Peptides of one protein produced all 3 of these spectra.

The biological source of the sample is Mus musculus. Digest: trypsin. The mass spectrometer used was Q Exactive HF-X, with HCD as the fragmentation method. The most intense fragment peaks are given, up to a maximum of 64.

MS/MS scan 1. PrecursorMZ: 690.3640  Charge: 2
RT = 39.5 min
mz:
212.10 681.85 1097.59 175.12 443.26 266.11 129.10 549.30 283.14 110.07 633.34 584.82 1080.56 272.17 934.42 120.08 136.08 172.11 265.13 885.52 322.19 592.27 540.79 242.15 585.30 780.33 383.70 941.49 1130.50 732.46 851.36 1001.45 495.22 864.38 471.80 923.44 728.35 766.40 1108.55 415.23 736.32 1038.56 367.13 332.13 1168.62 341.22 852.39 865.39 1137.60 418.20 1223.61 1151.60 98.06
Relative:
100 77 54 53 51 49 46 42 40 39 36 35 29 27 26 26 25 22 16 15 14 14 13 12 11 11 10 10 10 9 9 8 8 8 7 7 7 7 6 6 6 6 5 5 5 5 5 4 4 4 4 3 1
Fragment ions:
175.12  y1 +R
272.17  y2 +P
443.26  y7++
1097.59  y9 +PD
549.30  y9++
1168.62  y10 +A
584.82  y10++
633.34  y11++ +P
212.10  b2 +NP
283.14  b3 +A
495.22  b5 +PD
1108.55  b10
1080.56  y9-NH3
540.79  y9-NH3++
1151.60  y10-NH3
265.13  b3-H2O
266.11  b3-NH3
681.85  precursor-NH3++
242.15  IQ internal
332.13  DLC internal
Candidate peptides:
1. NPAPDLCIQRPR, almost certain

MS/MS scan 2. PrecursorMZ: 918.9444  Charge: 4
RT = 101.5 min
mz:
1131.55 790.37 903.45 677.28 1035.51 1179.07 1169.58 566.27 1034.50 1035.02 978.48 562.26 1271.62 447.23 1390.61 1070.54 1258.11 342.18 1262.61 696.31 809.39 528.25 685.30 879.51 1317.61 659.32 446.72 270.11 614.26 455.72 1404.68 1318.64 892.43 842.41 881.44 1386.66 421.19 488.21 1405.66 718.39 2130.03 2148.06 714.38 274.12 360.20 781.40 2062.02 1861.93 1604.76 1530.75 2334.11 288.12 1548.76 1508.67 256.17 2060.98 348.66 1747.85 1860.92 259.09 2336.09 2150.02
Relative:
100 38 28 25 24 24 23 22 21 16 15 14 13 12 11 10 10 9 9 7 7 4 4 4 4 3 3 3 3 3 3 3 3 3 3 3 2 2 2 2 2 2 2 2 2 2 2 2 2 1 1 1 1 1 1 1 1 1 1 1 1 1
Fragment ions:
360.20  y3 +NAR
447.23  y4 +S
562.26  y5 +D
677.28  y6 +D
790.37  y7 +L
903.45  y8 +I
1034.50  y9 +M
1131.55  y10 +P
566.27  y10++
1317.61  y11 +W
659.32  y11++
1604.76  y14 +AES
421.19  b4
696.31  b6 +FQ
348.66  b6++
809.39  b7 +I
455.72  b8++ +T
1390.61  b12
978.48  b17++
1035.02  b18++ +I
1070.54  b19++ +A
1271.62  b22++ +ESW
1386.66  y12-H2O
892.43  b8-H2O
446.72  b8-H2O++
528.25  b9-H2O++
1169.58  b21-H2O++
1262.61  b22-H2O++
781.40  a7
256.17  AIA internal
270.11  AES-H2O internal
274.12  SW internal
288.12  AES internal
342.18  PMI internal
488.21  PDFQ internal
1035.51  b18++ isotope
Candidate peptides:
1. HAPDFQITYCVDPLRQAIAESWPMILDDSNAR, almost certain

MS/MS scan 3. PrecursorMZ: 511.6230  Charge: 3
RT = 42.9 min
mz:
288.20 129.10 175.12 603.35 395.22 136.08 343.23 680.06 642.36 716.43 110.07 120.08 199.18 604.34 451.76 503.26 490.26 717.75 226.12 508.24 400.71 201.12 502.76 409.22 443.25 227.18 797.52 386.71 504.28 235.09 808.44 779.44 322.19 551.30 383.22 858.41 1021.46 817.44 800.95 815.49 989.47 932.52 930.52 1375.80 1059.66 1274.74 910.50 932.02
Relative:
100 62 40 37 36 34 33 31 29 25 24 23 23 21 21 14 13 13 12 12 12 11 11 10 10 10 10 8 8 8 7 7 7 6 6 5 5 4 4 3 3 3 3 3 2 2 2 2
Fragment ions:
175.12  y1 +R
288.20  y2 +I
490.26  y4 +SD
603.35  y5 +L
716.43  y6 +I
815.49  y7 +V
817.44  b7
409.22  b7++
930.52  b8 +I
400.71  b7-NH3++
120.08  Imm-F
Candidate peptides:
1. RFGKDNVILSDIR, almost certain

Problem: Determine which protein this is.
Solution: L-threonine 3-dehydrogenase, mitochondrial (Tdh, Q8K3F7).

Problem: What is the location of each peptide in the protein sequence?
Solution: RFGKDNVILSDIR (78-90), NPAPDLCIQRPR (181-192), HAPDFQITYCVDPLRQAIAESWPMILDDSNAR (310-341).

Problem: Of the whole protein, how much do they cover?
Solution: They cover 57 of 373 residues (15%).